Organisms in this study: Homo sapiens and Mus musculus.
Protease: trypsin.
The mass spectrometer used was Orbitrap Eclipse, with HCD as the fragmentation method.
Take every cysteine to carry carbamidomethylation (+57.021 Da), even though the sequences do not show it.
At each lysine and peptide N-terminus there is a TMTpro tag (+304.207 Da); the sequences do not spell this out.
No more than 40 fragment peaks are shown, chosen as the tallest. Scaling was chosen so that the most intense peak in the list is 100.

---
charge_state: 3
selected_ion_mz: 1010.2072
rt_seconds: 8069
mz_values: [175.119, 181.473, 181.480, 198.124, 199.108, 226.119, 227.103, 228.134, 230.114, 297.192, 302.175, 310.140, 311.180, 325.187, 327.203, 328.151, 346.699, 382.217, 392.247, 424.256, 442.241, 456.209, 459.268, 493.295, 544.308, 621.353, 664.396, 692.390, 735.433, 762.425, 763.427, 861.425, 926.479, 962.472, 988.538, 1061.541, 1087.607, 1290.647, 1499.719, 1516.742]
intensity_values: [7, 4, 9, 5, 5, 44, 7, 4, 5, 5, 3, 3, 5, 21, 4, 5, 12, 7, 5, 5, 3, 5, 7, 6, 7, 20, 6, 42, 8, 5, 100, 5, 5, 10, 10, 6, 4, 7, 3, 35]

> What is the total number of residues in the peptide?
Number of residues: 25.

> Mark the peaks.
y1 175.119
y4 459.268
y7 861.425
y8 962.472
y9 1061.541
y11 1290.647
y13 1516.742
b1 392.247
b2 493.295
b3 621.353
b4 692.390
b5 763.427
b7 988.538
b8 1087.607
y4-NH3 442.241
y13-NH3 1499.719
a4 664.396
a5 735.433
int. PQ-CO 198.124
int. PE-CO 199.108
int. PQ 226.119
int. PE 227.103
int. QV 228.134
int. TQ 230.114
int. PET-H2O 310.140
int. PQV 325.187
int. QVV 327.203
int. PET 328.151
int. PQVV 424.256
int. PETQ 456.209

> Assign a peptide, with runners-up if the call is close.
STQAAPQVVLNVPETQVTCLENGLR, probability 99%

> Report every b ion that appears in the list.
b1, b2, b3, b4, b5, b7 and b8.